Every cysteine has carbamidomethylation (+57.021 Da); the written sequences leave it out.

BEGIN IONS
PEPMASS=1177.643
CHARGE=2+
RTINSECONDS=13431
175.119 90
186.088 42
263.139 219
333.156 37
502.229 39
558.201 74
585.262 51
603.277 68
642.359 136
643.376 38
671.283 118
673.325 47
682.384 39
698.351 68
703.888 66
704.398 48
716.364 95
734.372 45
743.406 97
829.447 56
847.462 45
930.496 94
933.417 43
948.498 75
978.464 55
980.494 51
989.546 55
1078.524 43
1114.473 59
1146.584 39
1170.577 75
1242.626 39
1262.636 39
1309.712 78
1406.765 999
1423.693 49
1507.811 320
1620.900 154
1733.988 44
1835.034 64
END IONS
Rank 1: EGFSVTLLTPGPEGLITPEQLR
Certainty: 90%
Modified residues: none | Formula: C106H172N26O34 | Theoretical neutral mass: 2353.2529 Da | Residues whose order the peaks leave open: E1-V5, G11-I16, P18-L21
What each peak is: {"175.119": "y(1)", "642.359": "y(5)", "743.406": "y(6)", "1309.712": "y(12)", "1406.765": "y(13)", "703.888": "y(13)++", "1507.811": "y(14)", "1620.900": "y(15)", "1733.988": "y(16)", "1835.034": "y(17)", "734.372": "b(7)", "847.462": "b(8)", "948.498": "b(9)", "502.229": "b(5)-H2O", "603.277": "b(6)-H2O", "716.364": "b(7)-H2O", "829.447": "b(8)-H2O", "930.496": "b(9)-H2O"}

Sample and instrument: Sample conditions: organism: Synechococcus; treatment: cyanophage infection. Digestion enzyme: trypsin. The peptide ions were fragmented by HCD; the mass spectrometer was Q Exactive.